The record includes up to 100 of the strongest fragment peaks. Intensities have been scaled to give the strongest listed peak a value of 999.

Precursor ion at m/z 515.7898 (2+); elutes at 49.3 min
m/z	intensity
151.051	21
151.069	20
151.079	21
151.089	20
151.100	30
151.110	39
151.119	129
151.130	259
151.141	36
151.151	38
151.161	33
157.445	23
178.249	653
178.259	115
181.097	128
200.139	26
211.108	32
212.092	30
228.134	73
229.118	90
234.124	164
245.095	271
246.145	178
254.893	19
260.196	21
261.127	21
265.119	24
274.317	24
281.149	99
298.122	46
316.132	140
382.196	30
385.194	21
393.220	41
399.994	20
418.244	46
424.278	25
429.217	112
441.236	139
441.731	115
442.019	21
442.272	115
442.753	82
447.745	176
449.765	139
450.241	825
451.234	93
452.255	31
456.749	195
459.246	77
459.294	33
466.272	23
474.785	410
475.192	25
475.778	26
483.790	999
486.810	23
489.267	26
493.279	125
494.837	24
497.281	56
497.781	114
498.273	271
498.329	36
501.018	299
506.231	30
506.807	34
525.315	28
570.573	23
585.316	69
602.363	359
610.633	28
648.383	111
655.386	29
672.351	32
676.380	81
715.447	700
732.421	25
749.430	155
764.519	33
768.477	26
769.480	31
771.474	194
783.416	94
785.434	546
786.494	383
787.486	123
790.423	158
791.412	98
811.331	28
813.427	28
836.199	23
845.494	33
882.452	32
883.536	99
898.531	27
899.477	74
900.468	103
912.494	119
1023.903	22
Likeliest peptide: M(+15.99)PALRSINL
Confidence: secure, 99%
Modified residues: oxidation on M1
Precursor error: +0.9 ppm
Explained intensity: 45%
Bonds covered: 8 of 8
Protein match: Leucine-rich repeat-containing protein 20 (LRRC20, Q8TCA0)
Residues: 143-151
Observed mass: 1029.565 Da
Order taken from the database: none
Fragment annotation: {"483.790": "p-CH4SO++", "450.241": "b8++", "715.447": "y6+", "785.434": "b7+", "602.363": "y5+", "245.095": "b2+", "246.145": "y2+", "316.132": "b3+", "441.236": "b8-H2O++", "181.097": "b2-CH4SO+", "441.731": "b8-NH3++", "442.272": "y8++", "429.217": "b4+", "883.536": "y8+", "229.118": "y2-NH3+", "899.477": "b8+", "228.134": "y2-H2O+", "585.316": "b5+", "298.122": "b3-H2O+", "393.220": "b7++", "672.351": "b6+", "882.452": "b8-NH3+", "525.315": "int PALRS", "768.477": "y7-H2O+"}

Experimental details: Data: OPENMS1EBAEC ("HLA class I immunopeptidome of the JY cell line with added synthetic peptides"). The sample originates from Homo sapiens. The sample: strain: JY cell line. Note that the peptides were measured with no protease digestion. Fragmented using CID.